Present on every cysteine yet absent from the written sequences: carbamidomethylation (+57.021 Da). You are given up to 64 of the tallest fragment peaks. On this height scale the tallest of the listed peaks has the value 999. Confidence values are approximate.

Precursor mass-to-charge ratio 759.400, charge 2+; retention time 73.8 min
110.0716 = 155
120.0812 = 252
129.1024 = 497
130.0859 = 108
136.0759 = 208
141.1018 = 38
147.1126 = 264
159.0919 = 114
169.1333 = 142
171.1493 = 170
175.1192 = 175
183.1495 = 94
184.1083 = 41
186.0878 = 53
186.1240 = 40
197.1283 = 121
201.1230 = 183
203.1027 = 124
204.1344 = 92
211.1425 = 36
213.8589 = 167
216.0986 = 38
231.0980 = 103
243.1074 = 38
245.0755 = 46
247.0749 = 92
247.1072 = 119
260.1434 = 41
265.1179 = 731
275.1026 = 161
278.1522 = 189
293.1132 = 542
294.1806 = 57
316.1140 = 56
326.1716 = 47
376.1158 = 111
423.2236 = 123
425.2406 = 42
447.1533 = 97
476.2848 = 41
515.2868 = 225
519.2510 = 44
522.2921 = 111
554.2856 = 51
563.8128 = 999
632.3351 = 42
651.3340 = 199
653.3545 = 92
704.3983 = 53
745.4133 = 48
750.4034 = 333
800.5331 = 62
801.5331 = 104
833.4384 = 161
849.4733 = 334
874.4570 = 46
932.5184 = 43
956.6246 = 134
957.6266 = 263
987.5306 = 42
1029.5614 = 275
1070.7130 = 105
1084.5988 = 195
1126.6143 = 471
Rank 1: EYVPPVEVEVVMK
Estimated confidence: almost certain
PTMs: none | Molecular formula: C70H112N14O21S | Theoretical neutral mass: 1516.7847 Da | Intensity explained: 61% | Order taken from the database: E1-Y2, V8-E9
Fragment matches:
563.81 → y10²⁺
265.12 → a2
293.11 → b2
129.10 → y1-H2O
1126.61 → y10
750.40 → parent-H2O²⁺
1029.56 → y9
147.11 → y1
515.29 → y9²⁺
136.08 → imm. Y
651.33 → internal PPVEVE
278.15 → y2
275.10 → b2-H2O
833.44 → y7
169.13 → internal VP-CO
423.22 → internal PPVE
197.13 → internal VP
522.29 → internal PPVEV
130.09 → y1-NH3
294.18 → internal VPP
704.40 → y6
326.17 → internal PVE
932.52 → y8
425.24 → internal PVEV
476.28 → y4
260.14 → y2-H2O

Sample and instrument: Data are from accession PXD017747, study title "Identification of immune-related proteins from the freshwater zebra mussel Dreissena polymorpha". The sample was obtained from Dreissena polymorpha. Peptides were produced with trypsin as the protease. The mass spectrometer was Q Exactive HF.